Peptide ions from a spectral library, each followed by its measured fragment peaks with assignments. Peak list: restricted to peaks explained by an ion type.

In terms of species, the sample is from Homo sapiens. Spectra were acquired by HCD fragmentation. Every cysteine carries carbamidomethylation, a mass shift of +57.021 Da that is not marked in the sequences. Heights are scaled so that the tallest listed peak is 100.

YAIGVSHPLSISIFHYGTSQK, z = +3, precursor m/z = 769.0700
101.072 | 13.64 immonium Q
110.072 | 58.19 immonium H
120.081 | 50.25 immonium F
129.103 | 29.10 y1-18
130.087 | 13.74 y1-17
136.076 | 100.00 immonium Y
147.113 | 18.02 y1
157.134 | 6.83 int AI-28
171.113 | 7.39 int IG
173.129 | 10.95 int LS-28
185.128 | 10.66 int AI
201.124 | 9.60 int LS
207.113 | 41.81 a2
216.098 | 5.54 int SQ
225.099 | 18.31 int SH
235.108 | 42.60 b2
242.150 | 6.39 int AIG
285.135 | 5.65 int FH
381.188 | 9.56 int GVSH
405.213 | 6.77 b4
410.701 | 10.06 y7^2
520.273 | 14.29 y5
683.337 | 22.13 y6
789.421 | 21.38 y14^2
820.397 | 16.65 y7
848.945 | 6.66 y15-18^2
857.950 | 5.58 y15^2
967.464 | 12.04 y8
979.511 | 11.29 y18^2
1036.056 | 8.96 y19^2
1167.581 | 9.89 y10
1207.646 | 5.35 b12-18
1577.837 | 15.81 y14
Certainty: 99%

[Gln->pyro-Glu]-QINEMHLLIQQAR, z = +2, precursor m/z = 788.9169
110.072 | 30.94 immonium H
158.093 | 3.15 y1-17
175.119 | 25.05 y1
197.128 | 8.76 a2
199.181 | 4.20 int LL-28
223.155 | 4.15 int HL-28
225.123 | 3.87 b2
226.082 | 3.62 int NE-18
227.175 | 2.92 int LL
242.150 | 2.73 int IQ
244.093 | 25.89 int NE
246.156 | 9.95 y2
251.151 | 12.34 int HL
269.106 | 4.47 int MH
339.167 | 37.87 b3
374.215 | 16.92 y3
398.149 | 2.73 int EMH
440.215 | 8.45 a4
451.184 | 8.75 b4-17
468.208 | 53.21 b4
484.260 | 2.86 y4-18
485.247 | 3.47 y4-17
489.796 | 29.24 y8^2
502.274 | 47.39 y4
555.315 | 8.74 y9^2
599.253 | 3.94 b5
615.357 | 58.68 y5
676.861 | 9.82 y11^2
728.442 | 100.00 y6
736.309 | 62.94 b6
779.915 | 8.68 parent-18^2
780.402 | 22.05 parent-17^2
821.395 | 11.01 a7
841.526 | 82.60 y7
849.390 | 34.47 b7
978.584 | 67.45 y8
1075.564 | 12.09 b9
1109.630 | 20.54 y9
1331.688 | 3.63 b11
Certainty: 99%

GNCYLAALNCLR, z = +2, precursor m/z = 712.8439
133.043 | 32.52 immonium C(cam)
136.076 | 20.18 immonium Y
172.072 | 11.11 b2
175.120 | 13.09 y1
249.160 | 5.54 int YL-28
277.154 | 5.62 int YL
296.106 | 16.27 int CY-28
315.076 | 5.84 b3-17
324.100 | 11.27 int CY
332.103 | 37.11 b3
437.186 | 9.39 int CYL
448.232 | 7.90 y3
478.139 | 4.60 b4-17
562.276 | 25.49 y4
675.359 | 26.39 y5
746.398 | 55.42 y6
817.436 | 100.00 y7
930.520 | 69.87 y8
1093.583 | 33.47 y9
1253.603 | 4.13 y10
Certainty: 99%

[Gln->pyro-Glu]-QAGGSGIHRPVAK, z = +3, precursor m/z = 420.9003
110.072 | 6.24 immonium H
115.051 | 3.70 int GG
129.066 | 2.72 int AG
129.103 | 22.12 y1-18
130.087 | 9.22 y1-17
147.113 | 17.54 y1
155.082 | 69.78 a2
183.077 | 42.16 b2
202.083 | 2.83 int GGS
212.104 | 6.19 a3
218.151 | 10.89 y2
240.099 | 3.91 b3
341.201 | 4.50 y10^3
354.217 | 36.43 y6^2
360.210 | 18.03 y11^3
383.887 | 6.80 y12^3
410.762 | 5.67 y7^2
414.272 | 4.90 y4
414.898 | 13.34 parent-18^3
423.161 | 3.84 b6-18
439.273 | 26.12 y8^2
473.784 | 5.91 y9-18^2
482.788 | 32.30 y9^2
511.302 | 40.33 y10^2
530.805 | 19.92 y11-18^2
539.813 | 100.00 y11^2
570.373 | 10.63 y5
575.329 | 4.34 y12^2
707.436 | 21.90 y6
Certainty: 99%

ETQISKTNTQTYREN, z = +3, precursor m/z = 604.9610
101.071 | 74.64 immonium Q
102.055 | 29.75 a1
133.061 | 9.58 y1
136.075 | 7.82 immonium Y
198.124 | 8.78 int SK-18
203.103 | 26.68 a2
212.103 | 26.31 int TQ-18
213.087 | 46.61 b2-18
216.098 | 7.39 int TN
216.134 | 68.87 int SK
230.114 | 33.85 int TQ
231.098 | 8.89 b2
244.093 | 12.04 y2-18
341.145 | 49.69 b3-18
418.204 | 10.67 y3
564.240 | 23.03 y4-17
581.268 | 40.67 y4
619.296 | 9.63 y10-17^2
662.316 | 8.29 y11-18^2
665.290 | 26.80 y5-17
671.323 | 29.32 y11^2
682.314 | 100.00 y5
727.863 | 7.52 y12^2
783.385 | 26.42 y13-17^2
793.348 | 31.22 y6-17
810.373 | 33.36 y6
894.394 | 9.53 y7-17
911.422 | 19.75 y7
1008.437 | 8.55 y8-17
1025.463 | 22.84 y8
1108.493 | 8.86 y9-18
1109.489 | 31.79 y9-17
1126.520 | 38.39 y9
Certainty: 99%

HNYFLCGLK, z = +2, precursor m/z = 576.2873
84.081 | 9.12 immonium K-17
86.097 | 32.71 immonium L/I
110.072 | 100.00 immonium H
120.081 | 8.08 immonium F
129.102 | 15.91 y1-18
130.086 | 9.67 y1-17
133.043 | 2.52 immonium C(cam)
136.076 | 5.83 immonium Y
143.118 | 14.47 int GL-28
147.113 | 17.99 y1
171.113 | 1.03 int GL
218.060 | 2.13 int CG
224.114 | 2.69 a2
235.083 | 7.26 b2-17
252.109 | 23.86 b2
260.196 | 3.35 y2
278.113 | 3.05 int NY
317.218 | 6.79 y3
331.142 | 2.59 int LCG
397.163 | 4.46 b3-18
415.171 | 3.44 b3
425.181 | 4.39 int NYF
477.249 | 10.72 y4
562.240 | 6.34 b4
567.773 | 5.22 parent-17^2
590.333 | 6.15 y5
675.321 | 3.19 b5
737.401 | 5.67 y6
900.464 | 15.52 y7
997.476 | 1.06 y8-17
1005.464 | 1.08 b8
1014.508 | 17.21 y8
Certainty: 99%